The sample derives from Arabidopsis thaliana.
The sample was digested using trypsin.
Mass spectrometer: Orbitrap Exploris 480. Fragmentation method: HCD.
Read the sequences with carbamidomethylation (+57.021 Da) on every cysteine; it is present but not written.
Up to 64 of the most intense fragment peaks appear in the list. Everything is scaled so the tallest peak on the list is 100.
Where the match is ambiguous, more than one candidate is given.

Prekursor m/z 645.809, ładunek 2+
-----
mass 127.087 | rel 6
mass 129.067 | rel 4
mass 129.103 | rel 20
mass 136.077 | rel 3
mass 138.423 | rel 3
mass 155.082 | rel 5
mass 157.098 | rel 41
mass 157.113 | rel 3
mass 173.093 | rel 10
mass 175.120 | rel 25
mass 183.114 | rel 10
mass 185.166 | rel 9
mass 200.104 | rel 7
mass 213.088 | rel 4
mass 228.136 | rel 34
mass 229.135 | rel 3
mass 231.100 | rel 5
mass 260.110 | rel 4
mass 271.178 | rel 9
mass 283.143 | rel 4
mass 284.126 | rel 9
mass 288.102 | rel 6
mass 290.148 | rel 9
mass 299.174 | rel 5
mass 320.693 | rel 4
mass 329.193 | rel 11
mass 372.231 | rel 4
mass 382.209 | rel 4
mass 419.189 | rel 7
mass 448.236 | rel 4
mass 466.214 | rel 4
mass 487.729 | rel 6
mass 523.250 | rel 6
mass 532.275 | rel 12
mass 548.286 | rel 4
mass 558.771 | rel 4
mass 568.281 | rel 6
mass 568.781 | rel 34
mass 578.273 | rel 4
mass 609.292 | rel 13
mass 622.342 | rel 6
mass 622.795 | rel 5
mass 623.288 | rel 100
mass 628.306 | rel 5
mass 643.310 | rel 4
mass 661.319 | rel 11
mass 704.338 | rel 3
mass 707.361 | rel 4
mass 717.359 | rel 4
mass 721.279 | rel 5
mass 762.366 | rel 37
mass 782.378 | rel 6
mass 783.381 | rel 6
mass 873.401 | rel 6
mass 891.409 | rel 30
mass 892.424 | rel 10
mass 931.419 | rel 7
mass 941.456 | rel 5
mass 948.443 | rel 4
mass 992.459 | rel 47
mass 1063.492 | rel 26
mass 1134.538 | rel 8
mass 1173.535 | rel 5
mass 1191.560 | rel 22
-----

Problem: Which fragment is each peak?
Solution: 175.120 (y1 +R), 290.148 (y2 +D), 419.189 (y3 +E), 532.275 (y4 +L), 661.319 (y5 +E), 762.366 (y6 +T), 891.409 (y7 +E), 992.459 (y8 +T), 1063.492 (y9 +A), 1134.538 (y10 +A), 1191.560 (y11 +G), 157.098 (b2 +VG), 228.136 (b3 +A), 299.174 (b4 +A), 643.310 (y5-H2O), 873.401 (y7-H2O), 487.729 (y8-H2O^2+), 523.250 (y9-H2O^2+), 558.771 (y10-H2O^2+), 1173.535 (y11-H2O), 382.209 (b5-H2O), 129.103 (a2), 271.178 (a4), 129.067 (GA internal), 155.082 (AT-H2O internal), 173.093 (AT internal), 200.104 (GAA internal), 213.088 (TE-H2O internal), 231.100 (TE internal)

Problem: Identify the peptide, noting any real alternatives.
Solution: VGAATETELEDR, secure, 99%